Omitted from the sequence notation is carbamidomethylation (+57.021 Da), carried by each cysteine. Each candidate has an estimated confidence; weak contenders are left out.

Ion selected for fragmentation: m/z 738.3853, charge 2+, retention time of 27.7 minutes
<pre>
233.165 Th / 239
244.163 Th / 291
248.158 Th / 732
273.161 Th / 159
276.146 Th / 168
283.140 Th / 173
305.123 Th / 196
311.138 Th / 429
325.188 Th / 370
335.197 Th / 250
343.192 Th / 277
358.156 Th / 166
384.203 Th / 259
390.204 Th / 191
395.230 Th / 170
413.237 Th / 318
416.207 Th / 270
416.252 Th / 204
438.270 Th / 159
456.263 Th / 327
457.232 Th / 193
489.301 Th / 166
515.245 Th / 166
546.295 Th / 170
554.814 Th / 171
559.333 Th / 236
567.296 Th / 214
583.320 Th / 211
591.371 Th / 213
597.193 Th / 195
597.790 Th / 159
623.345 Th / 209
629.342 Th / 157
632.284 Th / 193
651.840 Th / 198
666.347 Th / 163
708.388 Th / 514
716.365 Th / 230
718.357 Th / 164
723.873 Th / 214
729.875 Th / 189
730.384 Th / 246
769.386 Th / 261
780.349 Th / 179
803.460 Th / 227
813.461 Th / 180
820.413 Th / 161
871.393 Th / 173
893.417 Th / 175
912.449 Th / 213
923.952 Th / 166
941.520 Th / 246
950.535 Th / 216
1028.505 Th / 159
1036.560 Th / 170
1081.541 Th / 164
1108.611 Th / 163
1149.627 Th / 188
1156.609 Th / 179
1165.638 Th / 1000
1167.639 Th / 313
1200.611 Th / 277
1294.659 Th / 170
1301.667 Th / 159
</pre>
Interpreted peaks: 248.158 = y2 +TK | 335.197 = y3 +S | 708.388 = y6 +PYL | 1108.611 = y9 +PFR | 554.814 = y9++ | 1165.638 = y10 +G | 583.320 = y10++ | 311.138 = b2 +FY | 1028.505 = b8 | 546.295 = y9-NH3++ | 283.140 = a2 | 729.875 = prec-NH3++
Top hit: FYGPFRPYLSTK
Assignment confidence: 99%
Modified residues: none | Formula: C73H102N16O17 | Calculated monoisotopic mass: 1474.7609 Da | Mass error: -3.3 ppm | Intensity explained: 28% | Bond coverage: 6 of 11 | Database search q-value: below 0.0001 | Source protein: Bis(monoacylglycero)phosphate synthase CLN5 (Cln5, Q3UMW8) | Position in protein: 274-285 | Taxon: Mus musculus | Observed mass: 1474.756 Da | Order taken from the database: F1-Y2, P4-R6, P7-Y8, T11-K12

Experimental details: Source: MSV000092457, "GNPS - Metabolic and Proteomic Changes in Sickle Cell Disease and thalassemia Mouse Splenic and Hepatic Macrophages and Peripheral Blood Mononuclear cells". In terms of species, the sample is from Mus musculus. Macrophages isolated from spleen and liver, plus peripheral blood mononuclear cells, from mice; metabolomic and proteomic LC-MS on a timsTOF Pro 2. The protease here was trypsin. Recorded on timsTOF Pro 2.